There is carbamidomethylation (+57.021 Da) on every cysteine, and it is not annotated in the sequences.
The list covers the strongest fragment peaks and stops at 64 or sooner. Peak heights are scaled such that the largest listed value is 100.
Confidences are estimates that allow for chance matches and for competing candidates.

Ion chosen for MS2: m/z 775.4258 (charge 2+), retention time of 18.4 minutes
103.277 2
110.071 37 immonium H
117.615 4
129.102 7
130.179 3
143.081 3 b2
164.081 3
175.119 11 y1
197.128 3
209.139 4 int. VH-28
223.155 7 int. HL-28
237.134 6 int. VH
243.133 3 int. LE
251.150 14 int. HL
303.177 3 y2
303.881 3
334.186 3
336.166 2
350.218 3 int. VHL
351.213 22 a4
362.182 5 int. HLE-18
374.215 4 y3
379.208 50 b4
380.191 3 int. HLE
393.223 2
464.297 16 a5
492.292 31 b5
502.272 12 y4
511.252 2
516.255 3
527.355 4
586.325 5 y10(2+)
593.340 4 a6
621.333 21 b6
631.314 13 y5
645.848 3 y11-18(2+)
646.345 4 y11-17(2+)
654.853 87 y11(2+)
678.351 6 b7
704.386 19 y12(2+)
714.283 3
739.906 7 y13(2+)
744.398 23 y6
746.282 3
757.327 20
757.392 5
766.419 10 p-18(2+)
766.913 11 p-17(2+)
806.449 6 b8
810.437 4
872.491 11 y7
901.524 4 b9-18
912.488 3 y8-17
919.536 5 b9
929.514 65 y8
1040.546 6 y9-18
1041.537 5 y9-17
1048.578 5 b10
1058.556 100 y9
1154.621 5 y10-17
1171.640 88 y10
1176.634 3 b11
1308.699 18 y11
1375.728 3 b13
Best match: AAVHLEGKIEQAQR (99%)
Mods: none
Chemical formula: C66H112N22O21
Monoisotopic mass: 1548.8372 Da
Mass error: -0.1 ppm
Explained intensity: 91%
Bond coverage: 13 of 13
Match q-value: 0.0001
From protein: Vinculin (VCL, P18206)
Organism: Homo sapiens
Precursor neutral mass: 1548.837 Da
Order taken from the database: none

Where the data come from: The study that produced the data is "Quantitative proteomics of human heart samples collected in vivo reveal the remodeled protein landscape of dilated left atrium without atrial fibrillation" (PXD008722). Species: Homo sapiens. Conditions of this sample: material: right atrium biopsy; clinical group: mitral valve regurgitation; fraction: 3. Proteolytic enzyme: trypsin. Fragmentation by HCD; spectra measured on Q Exactive.